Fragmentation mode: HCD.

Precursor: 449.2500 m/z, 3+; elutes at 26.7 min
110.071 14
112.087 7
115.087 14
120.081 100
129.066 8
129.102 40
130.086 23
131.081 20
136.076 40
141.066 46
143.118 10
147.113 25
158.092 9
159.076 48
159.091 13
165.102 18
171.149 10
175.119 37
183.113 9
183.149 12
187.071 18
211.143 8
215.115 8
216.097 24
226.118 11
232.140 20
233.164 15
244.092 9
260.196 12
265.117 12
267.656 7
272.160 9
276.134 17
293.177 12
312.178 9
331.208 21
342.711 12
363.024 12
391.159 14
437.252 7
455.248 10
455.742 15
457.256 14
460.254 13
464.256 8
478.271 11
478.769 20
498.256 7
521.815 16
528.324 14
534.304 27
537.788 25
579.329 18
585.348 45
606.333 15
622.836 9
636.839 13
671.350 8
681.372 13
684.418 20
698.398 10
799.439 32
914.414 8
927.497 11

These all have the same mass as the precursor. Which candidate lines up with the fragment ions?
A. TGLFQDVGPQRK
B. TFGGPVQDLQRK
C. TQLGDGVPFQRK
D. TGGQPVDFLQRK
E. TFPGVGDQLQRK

Option A. Matches among the b and y ions: 13 for A, 2 for B, 2 for C, 4 for D and 2 for E.

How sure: 0.90
Fragment ions: y1+ at 147.113; y4+ at 528.324; y5+ at 585.348; y5++ at 293.177; y6+ at 684.418; y6++ at 342.711; y7+ at 799.439; y8+ at 927.497; y8++ at 464.256; y9++ at 537.788; y11++ at 622.836; b2+ at 159.076; b3+ at 272.160; y1-H2O+ at 129.102; y1-NH3+ at 130.086; y8-H2O++ at 455.248; y8-NH3++ at 455.742; b2-H2O+ at 141.066; a2+ at 131.081; QD-CO internal at 216.097; PQ internal at 226.118; QD internal at 244.092; FQ internal at 276.134; FQD internal at 391.159; immonium R-NH3 at 112.087; immonium F at 120.081